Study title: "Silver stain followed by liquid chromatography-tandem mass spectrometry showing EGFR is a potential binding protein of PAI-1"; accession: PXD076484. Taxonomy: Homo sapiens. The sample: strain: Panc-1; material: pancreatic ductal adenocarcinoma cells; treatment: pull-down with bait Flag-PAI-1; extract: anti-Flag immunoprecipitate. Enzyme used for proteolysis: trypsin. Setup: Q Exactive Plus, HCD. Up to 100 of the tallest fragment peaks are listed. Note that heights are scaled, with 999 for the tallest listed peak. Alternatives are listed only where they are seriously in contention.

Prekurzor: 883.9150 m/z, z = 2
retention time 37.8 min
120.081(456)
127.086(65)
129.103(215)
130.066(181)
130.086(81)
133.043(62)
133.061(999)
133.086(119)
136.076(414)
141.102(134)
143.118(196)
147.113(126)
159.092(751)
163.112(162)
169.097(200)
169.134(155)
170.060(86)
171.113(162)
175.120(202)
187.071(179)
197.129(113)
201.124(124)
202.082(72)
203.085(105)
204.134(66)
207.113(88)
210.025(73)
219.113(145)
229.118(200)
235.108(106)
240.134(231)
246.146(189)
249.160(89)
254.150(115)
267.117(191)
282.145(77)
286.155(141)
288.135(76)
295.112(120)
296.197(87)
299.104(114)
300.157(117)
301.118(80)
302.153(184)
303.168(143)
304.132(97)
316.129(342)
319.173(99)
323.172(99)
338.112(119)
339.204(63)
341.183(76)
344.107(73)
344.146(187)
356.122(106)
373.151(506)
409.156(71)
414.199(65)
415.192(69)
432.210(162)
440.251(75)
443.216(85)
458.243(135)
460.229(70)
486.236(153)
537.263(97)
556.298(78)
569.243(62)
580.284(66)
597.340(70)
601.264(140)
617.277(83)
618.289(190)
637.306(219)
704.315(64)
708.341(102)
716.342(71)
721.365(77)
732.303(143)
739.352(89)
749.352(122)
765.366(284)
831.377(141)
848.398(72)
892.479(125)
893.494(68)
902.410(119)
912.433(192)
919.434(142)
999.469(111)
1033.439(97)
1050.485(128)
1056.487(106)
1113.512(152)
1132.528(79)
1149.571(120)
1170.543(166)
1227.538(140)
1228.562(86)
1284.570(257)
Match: YMNSGPVVAMVWEGLN (99%)
Molecular formula: C79H119N19O23S2
Calculated mass: 1765.8168 Da
Bond coverage: 10 of 15
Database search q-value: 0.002
Observed mass: 1765.815 Da
Cleavage: one end was not made by the enzyme
Labelled peaks: y1+ = 133.06, immonium Y = 136.08, immonium W = 159.09, y2-NH3+ = 229.12, y2+ = 246.15, int. GPV = 254.15, a2+ = 267.12, int. EGL-H2O = 282.15, b2+ = 295.11, int. PVV = 296.20, int. EGL = 300.16, int. VAM = 302.15, y3+ = 303.17, int. SGPV = 341.18, int. WEG = 373.15, b3+ = 409.16, y4-H2O+ = 414.20, y4+ = 432.21, int. WEGL = 486.24, y5-NH3+ = 601.26, y5+ = 618.29, b7-NH3+ = 732.30, b8-NH3+ = 831.38, b8+ = 848.40, b9-NH3+ = 902.41, b9+ = 919.43, b10+ = 1050.49, b11-NH3+ = 1132.53